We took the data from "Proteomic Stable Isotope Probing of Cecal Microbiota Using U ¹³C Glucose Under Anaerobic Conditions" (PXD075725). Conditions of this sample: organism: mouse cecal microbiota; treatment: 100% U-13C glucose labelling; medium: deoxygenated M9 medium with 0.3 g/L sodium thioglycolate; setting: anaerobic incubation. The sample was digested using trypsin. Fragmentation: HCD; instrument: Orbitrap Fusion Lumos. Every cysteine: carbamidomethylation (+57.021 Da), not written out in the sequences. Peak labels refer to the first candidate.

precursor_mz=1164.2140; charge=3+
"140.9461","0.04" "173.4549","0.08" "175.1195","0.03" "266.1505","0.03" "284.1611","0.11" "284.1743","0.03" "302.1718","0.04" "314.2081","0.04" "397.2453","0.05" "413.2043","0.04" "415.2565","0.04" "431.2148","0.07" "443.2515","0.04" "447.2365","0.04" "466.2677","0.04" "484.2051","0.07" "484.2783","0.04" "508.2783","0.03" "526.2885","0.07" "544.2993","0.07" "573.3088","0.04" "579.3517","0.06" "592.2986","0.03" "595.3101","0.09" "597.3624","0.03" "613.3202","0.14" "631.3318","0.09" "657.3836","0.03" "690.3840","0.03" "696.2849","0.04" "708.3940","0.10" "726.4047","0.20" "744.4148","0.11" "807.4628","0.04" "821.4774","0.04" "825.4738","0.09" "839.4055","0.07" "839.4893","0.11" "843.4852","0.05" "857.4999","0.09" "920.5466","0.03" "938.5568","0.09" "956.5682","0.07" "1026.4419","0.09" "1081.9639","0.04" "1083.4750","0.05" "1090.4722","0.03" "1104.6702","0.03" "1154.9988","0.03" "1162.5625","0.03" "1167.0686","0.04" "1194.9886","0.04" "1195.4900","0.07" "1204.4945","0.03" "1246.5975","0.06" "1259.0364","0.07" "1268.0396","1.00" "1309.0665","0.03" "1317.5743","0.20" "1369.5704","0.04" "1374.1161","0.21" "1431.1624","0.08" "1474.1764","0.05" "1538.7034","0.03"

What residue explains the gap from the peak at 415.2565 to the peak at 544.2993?
The gap equals 129.0428 and corresponds to glutamate (E), which has a residue mass of 129.0426.

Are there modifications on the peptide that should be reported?
No, none.

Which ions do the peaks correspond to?
284.1743 y2 +HK
447.2365 y3 +Y
839.4055 y6 +TQY
1083.4750 y8 +ED
1369.5704 y11 +GND
1026.4419 y17^2
1090.4722 y18^2 +Q
1154.9988 y19^2 +E
1268.0396 y21^2 +PE
1317.5743 y22^2 +V
1374.1161 y23^2 +L
1474.1764 y25^2 +SI
1538.7034 y26^2 +E
302.1718 b3 +LST
415.2565 b4 +L
544.2993 b5 +E
631.3318 b6 +S
744.4148 b7 +I
857.4999 b8 +L
956.5682 b9 +V
1081.9639 y18-NH3^2
1259.0364 y21-H2O^2
1309.0665 y22-NH3^2
284.1611 b3-H2O
397.2453 b4-H2O
526.2885 b5-H2O
613.3202 b6-H2O
726.4047 b7-H2O
839.4893 b8-H2O
938.5568 b9-H2O
314.2081 internal-SIL
431.2148 internal-STLE
443.2515 internal-LESI
484.2051 internal-PEEQ
696.2849 internal-PEEQPD

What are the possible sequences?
{"LSTLESILVPEEQPDLYGHGNDEDTQYYHK": "99%"}

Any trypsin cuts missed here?
Count: 0.

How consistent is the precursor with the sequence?
The calculated m/z is 1164.2144, so the error is -0.3 ppm.